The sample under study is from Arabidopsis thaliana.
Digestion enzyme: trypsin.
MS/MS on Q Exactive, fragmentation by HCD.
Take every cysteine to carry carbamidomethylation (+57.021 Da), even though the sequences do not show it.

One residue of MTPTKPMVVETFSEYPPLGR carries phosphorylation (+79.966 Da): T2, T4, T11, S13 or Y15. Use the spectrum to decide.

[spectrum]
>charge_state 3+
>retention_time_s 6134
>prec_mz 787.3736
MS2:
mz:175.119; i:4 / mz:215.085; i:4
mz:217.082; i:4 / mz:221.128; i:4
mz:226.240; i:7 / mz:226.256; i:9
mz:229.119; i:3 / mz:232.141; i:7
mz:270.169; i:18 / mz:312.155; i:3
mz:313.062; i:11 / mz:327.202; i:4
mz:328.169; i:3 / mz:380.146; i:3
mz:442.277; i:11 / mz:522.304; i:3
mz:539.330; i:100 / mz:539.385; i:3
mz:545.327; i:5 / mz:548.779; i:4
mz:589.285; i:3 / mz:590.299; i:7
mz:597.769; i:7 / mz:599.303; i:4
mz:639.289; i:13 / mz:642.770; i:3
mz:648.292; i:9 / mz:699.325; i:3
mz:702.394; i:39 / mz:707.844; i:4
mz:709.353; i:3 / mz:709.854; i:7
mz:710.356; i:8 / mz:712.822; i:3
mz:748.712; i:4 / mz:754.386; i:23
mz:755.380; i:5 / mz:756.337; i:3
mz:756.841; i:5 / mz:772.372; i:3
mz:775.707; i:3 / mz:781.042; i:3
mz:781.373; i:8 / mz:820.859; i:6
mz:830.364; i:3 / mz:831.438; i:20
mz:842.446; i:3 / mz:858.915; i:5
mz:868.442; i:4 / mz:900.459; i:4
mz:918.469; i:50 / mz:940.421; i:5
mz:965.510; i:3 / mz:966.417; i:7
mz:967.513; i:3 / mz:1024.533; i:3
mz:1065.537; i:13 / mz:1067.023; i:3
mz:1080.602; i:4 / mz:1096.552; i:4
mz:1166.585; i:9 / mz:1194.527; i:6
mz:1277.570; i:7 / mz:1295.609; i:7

b2 at 313.062 and y18 2+ at 1024.533 can be matched with the modification on T2, but not with it on T4. For b2 at 313.062, b10 2+ at 597.769 and y10 at 1166.585, T2 gives a match and placement on T11 gives none. With the modification on T2 there is a fit to b2 at 313.062, y8 at 918.469 and y9 at 1065.537; with it on S13 there is not. The modification is located at T2, i.e. MT[Phospho]PTKPMVVETFSEYPPLGR.

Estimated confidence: 98%
Marked peaks: 175.119 is y1; 232.141 is y2; 442.277 is y4; 539.330 is y5; 270.169 is y5 2+; 702.394 is y6; 831.438 is y7; 918.469 is y8; 1065.537 is y9; 1166.585 is y10; 1024.533 is y18 2+; 313.062 is b2; 966.417 is b8; 1194.527 is b10; 597.769 is b10 2+; 648.292 is b11 2+; 522.304 is y5-NH3; 900.459 is y8-H2O; 215.085 is b2-H3PO4; 868.442 is b8-H3PO4; 967.513 is b9-H3PO4; 1096.552 is b10-H3PO4; 548.779 is b10-H3PO4 2+; 1277.570 is b11-H2O; 599.303 is b11-H3PO4 2+; 639.289 is b11-H2O 2+; 712.822 is b12-H2O 2+; 756.337 is b13-H2O 2+; 820.859 is b14-H2O 2+; 781.373 is precursor-H2O 3+; 217.082 is internal-SE; 229.119 is internal-VE; 327.202 is internal-PTK; 328.169 is internal-PMV; 380.146 is internal-SEY; 756.841 is b13-H2O 2+ isotope